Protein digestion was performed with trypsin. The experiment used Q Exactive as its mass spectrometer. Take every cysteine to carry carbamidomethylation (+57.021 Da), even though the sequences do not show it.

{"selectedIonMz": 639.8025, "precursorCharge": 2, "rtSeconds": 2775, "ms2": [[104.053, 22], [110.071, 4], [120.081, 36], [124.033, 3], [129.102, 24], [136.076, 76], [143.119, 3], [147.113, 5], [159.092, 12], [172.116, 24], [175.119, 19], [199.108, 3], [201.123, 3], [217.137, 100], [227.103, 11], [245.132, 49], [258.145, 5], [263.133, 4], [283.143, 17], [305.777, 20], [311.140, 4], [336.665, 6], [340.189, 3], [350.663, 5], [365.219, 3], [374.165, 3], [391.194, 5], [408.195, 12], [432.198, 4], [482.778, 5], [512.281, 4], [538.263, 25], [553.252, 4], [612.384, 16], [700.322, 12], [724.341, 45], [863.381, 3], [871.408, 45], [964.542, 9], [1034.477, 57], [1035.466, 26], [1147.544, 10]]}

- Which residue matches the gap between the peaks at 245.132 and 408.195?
  A gap of 163.063 fits tyrosine (Y), residue mass 163.063.

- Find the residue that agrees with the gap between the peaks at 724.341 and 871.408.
  The separation is 147.067, consistent with phenylalanine (F) at residue mass 147.068.

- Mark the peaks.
  104.053 → Imm-M
120.081 → Imm-F
136.076 → Imm-Y
159.092 → Imm-W
175.119 → y1
217.137 → a2
245.132 → b2
283.143 → int(YF-28)
311.140 → int(YF)
374.165 → y3-17
391.194 → y3
408.195 → b3
538.263 → y4
724.341 → y5
871.408 → y6
1034.477 → y7

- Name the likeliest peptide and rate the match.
  MLYFWFSER (near certain, 99%)

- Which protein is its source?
  Cholesteryl ester transfer protein (CETP, P11597), residues 277 to 285.